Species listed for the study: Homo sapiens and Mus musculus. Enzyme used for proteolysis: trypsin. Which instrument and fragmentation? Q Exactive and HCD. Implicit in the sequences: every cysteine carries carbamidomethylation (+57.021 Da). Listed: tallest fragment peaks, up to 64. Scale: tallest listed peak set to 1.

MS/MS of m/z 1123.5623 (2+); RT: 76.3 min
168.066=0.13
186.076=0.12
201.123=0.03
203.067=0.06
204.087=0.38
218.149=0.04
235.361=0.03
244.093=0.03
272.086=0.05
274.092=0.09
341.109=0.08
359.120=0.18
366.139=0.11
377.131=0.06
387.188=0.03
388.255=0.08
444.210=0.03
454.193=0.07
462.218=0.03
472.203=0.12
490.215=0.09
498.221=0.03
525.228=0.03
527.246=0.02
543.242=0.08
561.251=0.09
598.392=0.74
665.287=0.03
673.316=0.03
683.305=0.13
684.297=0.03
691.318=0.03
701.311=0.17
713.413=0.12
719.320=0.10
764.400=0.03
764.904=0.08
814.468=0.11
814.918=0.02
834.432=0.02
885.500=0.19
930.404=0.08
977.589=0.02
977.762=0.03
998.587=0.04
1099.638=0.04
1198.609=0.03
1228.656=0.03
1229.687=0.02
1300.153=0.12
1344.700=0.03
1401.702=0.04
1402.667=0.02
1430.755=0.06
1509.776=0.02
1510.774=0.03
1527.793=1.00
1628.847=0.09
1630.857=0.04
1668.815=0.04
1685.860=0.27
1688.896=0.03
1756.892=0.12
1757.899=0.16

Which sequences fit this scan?
1) DSSSLAGTPSDETLATDPLGLAK - near certain

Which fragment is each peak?
y2: 218.149
y4: 388.255
y6: 598.392
y7: 713.413
y8: 814.468
y9: 885.500
y10: 998.587
y11: 1099.638
y14: 1430.755
y15: 1527.793
y15(2+): 764.400
y16: 1628.847
y16(2+): 814.918
y17: 1685.860
y18: 1756.892
b2: 203.067
b4: 377.131
b5: 490.215
b6: 561.251
b8: 719.320
y2-17: 201.123
y15-18: 1509.776
y15-17: 1510.774
y17-17: 1668.815
y17-18(2+): 834.432
b3-18: 272.086
b4-18: 359.120
b5-18: 472.203
b6-18: 543.242
b8-18: 701.311
a5: 462.218
y18 iso1: 1757.899

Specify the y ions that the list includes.
y2, y4, y6, y7, y8, y9, y10, y11, y14, y15, y16, y17 and y18.